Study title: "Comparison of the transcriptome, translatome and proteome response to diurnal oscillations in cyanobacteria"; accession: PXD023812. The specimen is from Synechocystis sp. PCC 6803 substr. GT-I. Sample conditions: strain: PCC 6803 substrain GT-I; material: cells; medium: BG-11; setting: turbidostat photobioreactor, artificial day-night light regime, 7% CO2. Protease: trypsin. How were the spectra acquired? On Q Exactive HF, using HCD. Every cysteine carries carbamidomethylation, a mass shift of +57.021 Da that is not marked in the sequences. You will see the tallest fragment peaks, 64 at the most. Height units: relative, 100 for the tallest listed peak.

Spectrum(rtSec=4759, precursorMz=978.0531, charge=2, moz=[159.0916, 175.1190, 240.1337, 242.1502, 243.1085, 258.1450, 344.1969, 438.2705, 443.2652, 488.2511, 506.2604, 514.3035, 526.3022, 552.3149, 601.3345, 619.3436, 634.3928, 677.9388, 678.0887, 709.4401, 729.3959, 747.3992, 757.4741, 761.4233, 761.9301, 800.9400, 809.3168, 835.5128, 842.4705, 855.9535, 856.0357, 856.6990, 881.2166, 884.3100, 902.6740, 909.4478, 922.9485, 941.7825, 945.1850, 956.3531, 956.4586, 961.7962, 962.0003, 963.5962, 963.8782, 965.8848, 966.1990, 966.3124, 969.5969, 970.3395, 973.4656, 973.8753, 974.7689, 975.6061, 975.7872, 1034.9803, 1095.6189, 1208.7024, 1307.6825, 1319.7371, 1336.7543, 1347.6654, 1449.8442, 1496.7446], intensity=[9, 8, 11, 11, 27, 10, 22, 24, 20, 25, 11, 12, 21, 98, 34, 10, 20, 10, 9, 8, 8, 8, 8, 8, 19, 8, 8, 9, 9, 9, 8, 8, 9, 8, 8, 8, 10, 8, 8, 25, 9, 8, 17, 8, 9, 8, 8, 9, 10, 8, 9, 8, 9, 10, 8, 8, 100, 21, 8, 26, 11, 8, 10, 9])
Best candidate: GSLFTIQLPIFSVPIVHS
How sure: very likely, 90%
Alternative assignments: nothing close
Modifications: none
Chemical formula: C94H147N21O24
Calculated monoisotopic mass: 1954.0928 Da
Backbone bonds with an ion: 7 of 17
Taxon: Synechocystis sp.
Neutral mass: 1954.092 Da
Order taken from the database: G1-L3, F4-T5, P9-V13, P14-V16, H17-S18
Matched peaks: 243.1085 = y2; 552.3149 = y5; 1095.6189 = y10; 1208.7024 = y11; 1336.7543 = y12; 1449.8442 = y13; 258.1450 = b3; 506.2604 = b5; 619.3436 = b6; 747.3992 = b7; 1319.7371 = y12-NH3; 240.1337 = b3-H2O; 488.2511 = b5-H2O; 601.3345 = b6-H2O; 729.3959 = b7-H2O; 842.4705 = b8-H2O; 242.1502 = int. IQ